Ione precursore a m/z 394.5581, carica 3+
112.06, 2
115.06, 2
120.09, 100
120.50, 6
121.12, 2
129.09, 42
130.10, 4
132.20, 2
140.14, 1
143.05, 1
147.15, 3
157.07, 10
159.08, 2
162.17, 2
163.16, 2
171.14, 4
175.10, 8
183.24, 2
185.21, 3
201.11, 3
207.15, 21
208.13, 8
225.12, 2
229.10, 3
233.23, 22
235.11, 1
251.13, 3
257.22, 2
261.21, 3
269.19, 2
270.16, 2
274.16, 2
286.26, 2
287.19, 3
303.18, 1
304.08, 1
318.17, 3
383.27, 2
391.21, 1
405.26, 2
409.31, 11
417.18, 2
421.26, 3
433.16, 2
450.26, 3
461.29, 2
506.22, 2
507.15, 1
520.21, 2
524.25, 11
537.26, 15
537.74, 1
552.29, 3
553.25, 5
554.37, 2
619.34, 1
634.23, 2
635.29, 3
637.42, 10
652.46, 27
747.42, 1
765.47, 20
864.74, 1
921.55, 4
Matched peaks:
immonium F	120.09
y1-H2O	129.09
y1	147.15
a2	233.23
b2	261.21
y2-NH3	286.26
b3	318.17
y3	450.26
y8++	461.29
y4	537.26
y5	652.46
y6	765.47
y8	921.55
Sequence: FIGVIDSFRK 99%
Modifications: none | Chemical formula: C56H88N14O14 | Calculated monoisotopic mass: 1180.6604 Da | Explained intensity: 59% | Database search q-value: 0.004 | Protein match: Uncharacterized protein (AB1Y20_009519, A0AB34K4G8) | Location: 545-554 | Organism: Prymnesium parvum | Stretches of unproven order: F1-I2, F8-R9

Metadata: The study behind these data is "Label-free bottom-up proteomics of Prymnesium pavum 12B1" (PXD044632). Sampled organism(s): Prymnesium parvum. Sample details: strain: 12B1; material: lyophilized cell pellet; extract: tryptic peptides (urea/SDS lysate). Proteolysis was carried out with trypsin. Instrument: Orbitrap Fusion, HCD. Fragment m/z values are accurate only to about 0.5.